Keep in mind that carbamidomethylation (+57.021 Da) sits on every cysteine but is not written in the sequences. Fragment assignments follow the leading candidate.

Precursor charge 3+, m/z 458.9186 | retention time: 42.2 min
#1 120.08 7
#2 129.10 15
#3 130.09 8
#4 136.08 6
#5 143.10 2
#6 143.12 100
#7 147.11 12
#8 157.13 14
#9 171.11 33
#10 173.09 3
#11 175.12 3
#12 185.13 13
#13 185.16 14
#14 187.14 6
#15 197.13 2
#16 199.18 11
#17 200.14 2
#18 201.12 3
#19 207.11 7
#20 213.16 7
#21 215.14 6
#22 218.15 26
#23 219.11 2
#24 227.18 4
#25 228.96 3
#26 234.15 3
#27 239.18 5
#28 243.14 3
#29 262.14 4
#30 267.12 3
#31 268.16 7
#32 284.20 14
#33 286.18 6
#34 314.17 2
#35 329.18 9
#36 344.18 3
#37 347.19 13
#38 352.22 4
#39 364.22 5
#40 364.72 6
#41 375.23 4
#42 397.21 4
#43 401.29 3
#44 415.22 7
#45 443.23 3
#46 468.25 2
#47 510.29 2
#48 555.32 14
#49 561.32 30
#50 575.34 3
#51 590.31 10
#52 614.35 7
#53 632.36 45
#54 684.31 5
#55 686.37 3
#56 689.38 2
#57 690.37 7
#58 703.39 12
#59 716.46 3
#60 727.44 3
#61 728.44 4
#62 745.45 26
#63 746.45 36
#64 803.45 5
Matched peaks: 147.11 [y1+ +K] | 262.14 [y2+ +D] | 375.23 [y3+ +L] | 575.34 [y5+ +SL] | 689.38 [y6+ +N] | 555.32 [b5+] | 686.37 [b6+ +M] | 129.10 [y1-H2O+] | 130.09 [y1-NH3+]
Likeliest peptide: RIVADMNSLLDK 90%
Modifications: none; Elemental formula: C58H103N17O19S; Calculated monoisotopic mass: 1373.7337 Da; Precursor mass error: +0.2 ppm; Matched intensity: 10%; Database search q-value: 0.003; Stretches of unproven order: R1-D5, S8-L9

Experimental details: Sample conditions: organism: Metallosphaera javensis and Candidatus Micrarchaeota ARM-1; material: whole cells; treatment: co-culture with symbiont ARM-1. The digest was prepared with trypsin. The instrument in this experiment was Orbitrap Exploris 480; ions were fragmented by HCD.